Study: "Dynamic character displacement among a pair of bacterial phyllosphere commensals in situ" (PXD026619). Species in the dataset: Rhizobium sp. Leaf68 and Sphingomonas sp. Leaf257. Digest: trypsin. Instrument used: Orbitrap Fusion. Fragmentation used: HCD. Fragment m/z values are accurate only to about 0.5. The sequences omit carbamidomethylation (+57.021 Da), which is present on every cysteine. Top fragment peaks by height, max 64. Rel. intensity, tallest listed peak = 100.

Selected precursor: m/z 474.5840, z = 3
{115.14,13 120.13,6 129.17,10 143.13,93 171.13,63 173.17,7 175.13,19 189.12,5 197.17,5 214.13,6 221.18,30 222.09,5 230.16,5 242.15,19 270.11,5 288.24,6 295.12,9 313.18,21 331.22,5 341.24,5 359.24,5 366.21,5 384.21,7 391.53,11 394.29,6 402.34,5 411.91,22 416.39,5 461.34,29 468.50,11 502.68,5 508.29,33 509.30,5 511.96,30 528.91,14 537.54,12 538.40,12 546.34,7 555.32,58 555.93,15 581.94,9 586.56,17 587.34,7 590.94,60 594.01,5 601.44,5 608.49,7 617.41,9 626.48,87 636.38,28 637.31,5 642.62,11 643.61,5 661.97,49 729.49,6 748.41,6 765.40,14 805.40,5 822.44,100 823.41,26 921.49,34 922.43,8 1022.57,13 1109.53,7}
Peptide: VAAASTVGEKGFER
Match confidence: 0.99
Elemental formula: C61H100N18O21; Monoisotopic mass: 1420.7310 Da; Mass error: -0.6 ppm; Intensity explained: 76%; Backbone bonds with an ion: 11 of 13; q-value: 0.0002; Precursor neutral mass: 1420.730 Da
What each peak is:
{115.14,13(unknown) 120.13,6(imm(F)) 129.17,10(unknown) 143.13,93(a2) 171.13,63(b2) 173.17,7(unknown) 175.13,19(y1) 189.12,5(unknown) 197.17,5(unknown) 214.13,6(a3) 221.18,30(unknown) 222.09,5(unknown) 230.16,5(unknown) 242.15,19(b3) 270.11,5(unknown) 288.24,6(unknown) 295.12,9(b4-H2O) 313.18,21(b4) 331.22,5(unknown) 341.24,5(unknown) 359.24,5(unknown) 366.21,5(unknown) 384.21,7(unknown) 391.53,11(unknown) 394.29,6(unknown) 402.34,5(unknown) 411.91,22(y7^2+) 416.39,5(unknown) 461.34,29(y8^2+) 468.50,11(unknown) 502.68,5(unknown) 508.29,33(y4) 509.30,5(y4 isotope) 511.96,30(y9^2+) 528.91,14(unknown) 537.54,12(unknown) 538.40,12(unknown) 546.34,7(y10-H2O^2+) 555.32,58(y10^2+) 555.93,15(unknown) 581.94,9(y11-H2O^2+) 586.56,17(unknown) 587.34,7(unknown) 590.94,60(y11^2+) 594.01,5(unknown) 601.44,5(unknown) 608.49,7(unknown) 617.41,9(y12-H2O^2+) 626.48,87(y12^2+) 636.38,28(y5) 637.31,5(y5 isotope) 642.62,11(unknown) 643.61,5(unknown) 661.97,49(y13^2+) 729.49,6(unknown) 748.41,6(y6-NH3) 765.40,14(y6) 805.40,5(y7-NH3) 822.44,100(y7) 823.41,26(y7 isotope) 921.49,34(y8) 922.43,8(y8 isotope) 1022.57,13(y9) 1109.53,7(y10)}